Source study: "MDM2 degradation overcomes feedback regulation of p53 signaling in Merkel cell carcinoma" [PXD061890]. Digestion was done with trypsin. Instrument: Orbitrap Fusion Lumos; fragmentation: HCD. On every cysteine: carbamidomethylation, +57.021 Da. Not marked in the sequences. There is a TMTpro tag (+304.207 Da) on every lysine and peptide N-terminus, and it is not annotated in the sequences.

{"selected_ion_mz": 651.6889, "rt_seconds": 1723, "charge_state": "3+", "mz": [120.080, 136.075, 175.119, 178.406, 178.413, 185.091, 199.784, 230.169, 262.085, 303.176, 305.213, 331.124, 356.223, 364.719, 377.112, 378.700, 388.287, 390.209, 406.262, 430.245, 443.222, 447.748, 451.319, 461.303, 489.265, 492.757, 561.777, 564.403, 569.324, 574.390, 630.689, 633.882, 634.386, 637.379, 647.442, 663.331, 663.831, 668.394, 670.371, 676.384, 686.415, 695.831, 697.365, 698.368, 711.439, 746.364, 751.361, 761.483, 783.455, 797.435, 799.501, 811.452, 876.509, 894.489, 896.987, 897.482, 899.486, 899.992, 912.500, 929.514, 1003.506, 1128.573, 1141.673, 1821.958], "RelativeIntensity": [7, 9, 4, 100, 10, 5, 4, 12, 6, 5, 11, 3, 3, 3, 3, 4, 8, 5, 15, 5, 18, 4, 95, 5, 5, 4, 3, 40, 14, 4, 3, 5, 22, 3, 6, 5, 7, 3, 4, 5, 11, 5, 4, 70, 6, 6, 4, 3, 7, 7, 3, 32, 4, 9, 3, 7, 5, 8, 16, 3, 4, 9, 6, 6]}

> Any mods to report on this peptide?
Yes, report oxidation on M9.

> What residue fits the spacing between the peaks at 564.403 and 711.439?
Between the peaks lies a gap of 147.036, matching methionine (M) with oxidation, for which the residue mass is 147.035.

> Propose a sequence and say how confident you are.
  TYELTTDNM(ox)LK | 0.99

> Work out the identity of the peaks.
| m/z | ion |
|---|---|
| 451.319 | y_1 |
| 698.368 | b_3 |
| 564.403 | y_2 |
| 811.452 | b_4 |
| 912.500 | b_5 |
| 406.262 | b_1 |
| 569.324 | b_2 |
| 305.213 | cleaved tag |
| 136.075 | Y immonium |
| 1128.573 | b_7 |
| 894.489 | b_5-H2O |
| 783.455 | a_4 |
| 262.085 | int. NM(ox) |
| 711.439 | y_3 |
| 647.442 | y_3-CH4SO |
| 876.509 | y_5-CH4SO |
| 670.371 | a_3 |
| 761.483 | y_4-CH4SO |
| 331.124 | int. TDN |
| 377.112 | int. DNM(ox) |
| 356.223 | y_3++ |

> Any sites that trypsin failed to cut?
None.

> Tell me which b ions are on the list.
b1, b2, b3, b4, b5 and b7.

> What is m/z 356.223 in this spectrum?
The peak at m/z 356.223 comes from y_3++, that is, the last 3 residues (MLK), charge 2+.

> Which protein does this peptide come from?
E3 ubiquitin-protein ligase RNF213 (RNF213, Q63HN8), residues 2392 to 2402.